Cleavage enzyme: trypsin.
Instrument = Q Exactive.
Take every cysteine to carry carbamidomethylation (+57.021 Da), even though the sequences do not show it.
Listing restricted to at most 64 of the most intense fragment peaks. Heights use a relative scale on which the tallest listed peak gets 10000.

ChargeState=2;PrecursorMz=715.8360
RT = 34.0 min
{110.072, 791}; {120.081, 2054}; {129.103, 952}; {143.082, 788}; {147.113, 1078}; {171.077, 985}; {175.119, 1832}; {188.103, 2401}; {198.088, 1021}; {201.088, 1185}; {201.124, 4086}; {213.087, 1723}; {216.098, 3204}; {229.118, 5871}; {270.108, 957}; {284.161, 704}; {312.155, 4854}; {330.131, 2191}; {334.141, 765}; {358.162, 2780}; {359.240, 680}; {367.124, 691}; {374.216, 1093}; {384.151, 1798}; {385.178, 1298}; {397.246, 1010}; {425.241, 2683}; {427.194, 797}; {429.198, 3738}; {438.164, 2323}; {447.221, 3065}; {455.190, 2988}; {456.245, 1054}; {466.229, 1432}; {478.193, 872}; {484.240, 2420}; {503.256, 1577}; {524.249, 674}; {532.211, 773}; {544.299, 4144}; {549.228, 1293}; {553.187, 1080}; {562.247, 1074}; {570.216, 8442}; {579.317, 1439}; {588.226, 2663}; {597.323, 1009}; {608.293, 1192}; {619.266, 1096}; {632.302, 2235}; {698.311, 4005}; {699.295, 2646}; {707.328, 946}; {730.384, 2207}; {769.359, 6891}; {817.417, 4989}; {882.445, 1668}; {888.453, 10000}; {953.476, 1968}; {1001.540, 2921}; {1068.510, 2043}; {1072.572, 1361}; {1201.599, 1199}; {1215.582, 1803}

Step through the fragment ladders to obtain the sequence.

Neutral precursor mass: 1429.657 Da, from m/z 715.8360 at charge 2+.

y-ion series, C-terminus onward, starting at 19.018 (water plus a proton):
y1 175.119: +156.101 = R
y 374.216: +199.097 = a gap that may be A + Q (this step gives no order)
y 503.256: +129.040 = E
y 632.302: +129.046 = E
y 769.359: +137.057 = H
y 882.445: +113.086 = L/I
y 953.476: +71.031 = A
y 1068.510: +115.034 = D
y 1215.582: +147.072 = F
Going from the last y ion to the whole peptide (MH+): 215.08 = a gap that may be N + T, or Q + S (this step gives no order)

The b ladder begins at 1.007 (a proton) and is read from the N-terminus:
b2 216.098: +215.091 = a gap that may be N + T, or Q + S (this step gives no order)
b4 478.193: +262.095 = a gap that may be D + F, or M + M (this step gives no order)
b5 549.228: +71.035 = A

Partial sequence: <215.091>FDALHEE<199.097>R. Any L could be I.

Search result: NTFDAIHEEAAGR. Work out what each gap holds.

The gap of 215.091 is NT, calculated 215.091.
The gap of 199.097 is AAG, calculated 199.096.
The whole peptide comes to 1429.659 Da, against 1429.657 measured.

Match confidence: near certain
Fragment assignments: [(110.072, "immonium H"), (120.081, "immonium F"), (175.119, "y(1)"), (188.103, "a(2)"), (198.088, "b(2)-H2O"), (216.098, "b(2)"), (330.131, "internal EEA"), (334.141, "internal FDA"), (374.216, "y(4)"), (478.193, "b(4)"), (503.256, "y(5)"), (532.211, "b(5)-NH3"), (549.228, "b(5)"), (608.293, "y(11)(2+)"), (632.302, "y(6)"), (707.328, "precursor-NH3(2+)"), (769.359, "y(7)"), (882.445, "y(8)"), (953.476, "y(9)"), (1068.510, "y(10)"), (1215.582, "y(11)")]